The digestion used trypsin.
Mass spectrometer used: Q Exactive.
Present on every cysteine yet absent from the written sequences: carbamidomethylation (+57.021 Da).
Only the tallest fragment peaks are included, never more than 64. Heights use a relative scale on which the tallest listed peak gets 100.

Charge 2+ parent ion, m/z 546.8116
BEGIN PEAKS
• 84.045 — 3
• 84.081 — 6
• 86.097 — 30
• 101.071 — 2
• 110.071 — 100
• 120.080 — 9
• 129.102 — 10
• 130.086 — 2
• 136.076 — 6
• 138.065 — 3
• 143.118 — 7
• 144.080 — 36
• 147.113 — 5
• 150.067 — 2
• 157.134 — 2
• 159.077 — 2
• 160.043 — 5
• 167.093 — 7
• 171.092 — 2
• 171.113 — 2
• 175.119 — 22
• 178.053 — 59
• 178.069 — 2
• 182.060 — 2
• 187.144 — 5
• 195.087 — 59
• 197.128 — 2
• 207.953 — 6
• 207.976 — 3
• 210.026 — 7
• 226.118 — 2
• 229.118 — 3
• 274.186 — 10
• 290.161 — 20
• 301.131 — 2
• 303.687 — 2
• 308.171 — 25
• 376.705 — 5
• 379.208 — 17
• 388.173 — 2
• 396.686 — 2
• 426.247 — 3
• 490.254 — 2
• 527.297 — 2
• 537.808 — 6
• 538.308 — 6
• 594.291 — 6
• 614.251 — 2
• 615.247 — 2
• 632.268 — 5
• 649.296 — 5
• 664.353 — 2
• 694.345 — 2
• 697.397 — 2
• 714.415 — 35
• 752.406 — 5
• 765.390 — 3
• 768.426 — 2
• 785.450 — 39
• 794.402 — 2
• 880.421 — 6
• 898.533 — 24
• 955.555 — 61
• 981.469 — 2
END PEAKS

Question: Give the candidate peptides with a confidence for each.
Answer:
1. HGIAPTLVER: 0.99

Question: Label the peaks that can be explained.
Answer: y1 175.119 | y6 714.415 | y7 785.450 | y8 898.533 | y9 955.555 | b2 195.087 | b3 308.171 | b4 379.208 | y7-NH3 768.426 | b3-H2O 290.161 | a2 167.093 | prec-H2O++ 537.808 | internal GI-CO 143.118 | internal GI 171.113 | internal VE 229.118 | immonium E-H2O 84.045 | immonium L/I 86.097 | immonium H 110.071 | prec-H2O++ 13C 538.308

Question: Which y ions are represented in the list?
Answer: y1, y6, y7, y8 and y9.

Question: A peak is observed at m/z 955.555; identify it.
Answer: At m/z 955.555 the ion is y9, which denotes the last 9 residues (GIAPTLVER), charge 1+.